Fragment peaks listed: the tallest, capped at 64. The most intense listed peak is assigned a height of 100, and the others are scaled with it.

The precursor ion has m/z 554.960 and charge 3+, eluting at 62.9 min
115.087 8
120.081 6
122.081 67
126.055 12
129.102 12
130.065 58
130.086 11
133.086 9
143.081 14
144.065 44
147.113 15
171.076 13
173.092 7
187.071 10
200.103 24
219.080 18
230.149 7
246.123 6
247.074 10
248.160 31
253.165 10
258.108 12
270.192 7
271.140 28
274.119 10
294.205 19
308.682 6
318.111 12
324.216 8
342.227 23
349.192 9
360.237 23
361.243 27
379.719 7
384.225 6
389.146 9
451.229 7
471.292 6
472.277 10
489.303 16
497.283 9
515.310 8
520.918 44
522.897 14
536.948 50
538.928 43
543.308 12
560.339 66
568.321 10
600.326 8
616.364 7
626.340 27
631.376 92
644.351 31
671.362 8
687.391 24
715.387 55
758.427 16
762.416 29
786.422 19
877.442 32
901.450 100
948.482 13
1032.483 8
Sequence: LRSWTAADMAAQITK [99%]
Modifications: none
Molecular formula: C72H119N21O22S
Theoretical neutral mass: 1661.8559 Da
Share of listed intensity explained: 64%
Order not fixed by the main ion series: L1-R2, S3-W4
Annotated peaks: b(8)+ 901.450, y(6)+ 631.376, y(5)+ 560.339, b(6)+ 715.387, y(8)+ 877.442, b(5)+ 644.351, y(2)+ 248.160, y(7)+ 762.416, AAQ internal 271.140, b(5)-H2O+ 626.340, y(3)+ 361.243, AQ internal 200.103, a(6)+ 687.391, b(7)+ 786.422, DM-CO internal 219.080, y(4)+ 489.303, a(7)+ 758.427, y(1)+ 147.113, AA internal 143.081, y(9)+ 948.482, y(1)-H2O+ 129.102, b(4)+ 543.308, AAD internal 258.108, ADM internal 318.111, y(1)-NH3+ 130.086, AD internal 187.071, y(4)-NH3+ 472.277, b(2)-NH3+ 253.165, SW internal 274.119, DM internal 247.074, b(6)-H2O++ 349.192, AADM internal 389.146, a(4)+ 515.310, AA-CO internal 115.087, b(9)+ 1032.483, y(2)-H2O+ 230.149, TA internal 173.092, b(8)++ 451.229, b(2)+ 270.192, y(4)-H2O+ 471.292, AAQI internal 384.225, SW-CO internal 246.123

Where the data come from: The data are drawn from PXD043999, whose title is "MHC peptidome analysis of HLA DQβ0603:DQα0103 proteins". The sample was prepared from Homo sapiens. The sample: material: EBV-transformed B cell line, HLA-DQ peptidome. The spectra come from peptides that were not subjected to protease digestion. Spectra were recorded on Q Exactive using HCD fragmentation.